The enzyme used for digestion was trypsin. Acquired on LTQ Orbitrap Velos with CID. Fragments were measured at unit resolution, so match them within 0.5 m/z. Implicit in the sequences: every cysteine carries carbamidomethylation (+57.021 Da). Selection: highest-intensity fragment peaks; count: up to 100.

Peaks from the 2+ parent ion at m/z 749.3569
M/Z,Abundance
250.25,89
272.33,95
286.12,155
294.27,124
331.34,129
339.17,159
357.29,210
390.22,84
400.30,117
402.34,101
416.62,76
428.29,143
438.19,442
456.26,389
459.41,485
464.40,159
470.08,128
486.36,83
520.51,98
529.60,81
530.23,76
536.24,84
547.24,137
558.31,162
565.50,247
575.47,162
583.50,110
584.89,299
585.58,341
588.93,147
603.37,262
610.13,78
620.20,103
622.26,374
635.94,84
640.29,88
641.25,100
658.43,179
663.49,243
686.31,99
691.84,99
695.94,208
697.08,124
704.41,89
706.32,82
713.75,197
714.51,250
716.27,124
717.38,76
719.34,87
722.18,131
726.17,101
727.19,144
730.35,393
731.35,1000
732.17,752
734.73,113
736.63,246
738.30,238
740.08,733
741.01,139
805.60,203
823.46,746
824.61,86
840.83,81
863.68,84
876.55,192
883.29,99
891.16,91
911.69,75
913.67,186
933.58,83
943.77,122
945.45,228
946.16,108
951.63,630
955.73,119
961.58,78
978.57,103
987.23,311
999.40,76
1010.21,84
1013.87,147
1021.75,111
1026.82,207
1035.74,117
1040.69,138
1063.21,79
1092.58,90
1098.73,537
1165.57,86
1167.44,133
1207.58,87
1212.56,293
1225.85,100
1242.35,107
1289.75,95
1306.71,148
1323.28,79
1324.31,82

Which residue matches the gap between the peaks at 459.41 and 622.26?
The step is 162.85; tyrosine (Y) has residue mass 163.06 and matches it.

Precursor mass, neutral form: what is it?
Multiplying (m/z − 1.00728) by 2 gives a neutral mass of 1496.699 Da.

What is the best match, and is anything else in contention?
DGLNFQSNYGAGVR
Confidence: 99%

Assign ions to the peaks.
286.12 -> b3 | 331.34 -> y3 | 400.30 -> b4 | 402.34 -> y4 | 459.41 -> y5 | 530.23 -> b5-NH3 | 547.24 -> b5 | 622.26 -> y6 | 658.43 -> b6-NH3 | 663.49 -> y12++ | 736.63 -> y7 | 740.08 -> precursor-H2O++ | 823.46 -> y8 | 824.61 -> y8 M+1 | 876.55 -> b8 | 951.63 -> y9 | 1098.73 -> y10 | 1167.44 -> b11 | 1207.58 -> b12-NH3 | 1212.56 -> y11 | 1306.71 -> b13-NH3

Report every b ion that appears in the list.
b3, b4, b5, b8 and b11.

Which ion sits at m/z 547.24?
The peak at m/z 547.24 comes from b5, that is, the first 5 residues (DGLNF), charge 1+.